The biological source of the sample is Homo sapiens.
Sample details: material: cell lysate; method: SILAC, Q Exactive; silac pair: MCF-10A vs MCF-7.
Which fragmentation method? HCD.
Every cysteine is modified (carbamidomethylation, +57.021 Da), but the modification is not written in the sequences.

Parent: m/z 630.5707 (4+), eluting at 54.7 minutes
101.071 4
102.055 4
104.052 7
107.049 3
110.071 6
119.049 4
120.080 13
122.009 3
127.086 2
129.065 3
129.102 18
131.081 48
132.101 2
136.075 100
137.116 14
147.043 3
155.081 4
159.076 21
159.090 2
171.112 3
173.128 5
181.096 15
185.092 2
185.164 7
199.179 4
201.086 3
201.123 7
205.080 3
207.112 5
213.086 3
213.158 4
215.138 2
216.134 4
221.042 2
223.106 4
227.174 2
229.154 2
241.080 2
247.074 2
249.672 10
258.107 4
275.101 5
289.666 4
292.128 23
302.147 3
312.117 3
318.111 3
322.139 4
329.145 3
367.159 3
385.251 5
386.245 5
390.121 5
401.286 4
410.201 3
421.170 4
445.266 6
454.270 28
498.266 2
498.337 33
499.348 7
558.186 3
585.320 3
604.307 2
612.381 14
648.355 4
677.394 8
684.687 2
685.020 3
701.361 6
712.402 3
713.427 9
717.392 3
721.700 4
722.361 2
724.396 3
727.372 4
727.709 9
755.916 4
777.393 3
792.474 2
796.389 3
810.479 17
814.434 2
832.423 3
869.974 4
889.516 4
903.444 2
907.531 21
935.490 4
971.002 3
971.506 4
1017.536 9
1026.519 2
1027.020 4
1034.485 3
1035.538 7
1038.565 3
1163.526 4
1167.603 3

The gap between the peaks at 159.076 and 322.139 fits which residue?
The gap equals 163.063 and corresponds to tyrosine (Y), which has a residue mass of 163.063.

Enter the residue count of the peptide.
Number of residues: 22.

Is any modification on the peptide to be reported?
Negative.

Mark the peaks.
imm Q = 101.071, imm E = 102.055, imm M = 104.052, a2 = 131.081, y1 = 132.101, imm Y = 136.075, b2 = 159.076, IS-CO internal = 173.128, EA internal = 201.086, IS internal = 201.123, SK internal = 216.134, MD internal = 247.074, y4^2 = 249.672, QE internal = 258.107, YQ internal = 292.128, AMD internal = 318.111, b3 = 322.139, QEA internal = 329.145, y3 = 401.286, PPTN internal = 410.201, YQE internal = 421.170, y8-H2O^2 = 445.266, y8^2 = 454.270, y4 = 498.337, y5 = 612.381, y11^2 = 648.355, y12^2 = 712.402, y6 = 713.427, y13^2 = 755.916, y7-H2O = 792.474, y7 = 810.479, y15^2 = 869.974, y8-H2O = 889.516, y8 = 907.531, y16^2 = 935.490, y17^2 = 971.002, y17^2 iso1 = 971.506, y18-H2O^2 = 1026.519, y18-NH3^2 = 1027.020, y18^2 = 1035.538, y9 = 1038.565, y10 = 1167.603

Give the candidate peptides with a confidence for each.
SAYQEAMDISKKEMPPTNPIRL
Chance of being right: 0.99
Not ruled out: none in contention

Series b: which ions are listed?
b2 and b3.

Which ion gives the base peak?
The ion observed at m/z 136.075 is imm Y. It represents the immonium ion of tyrosine.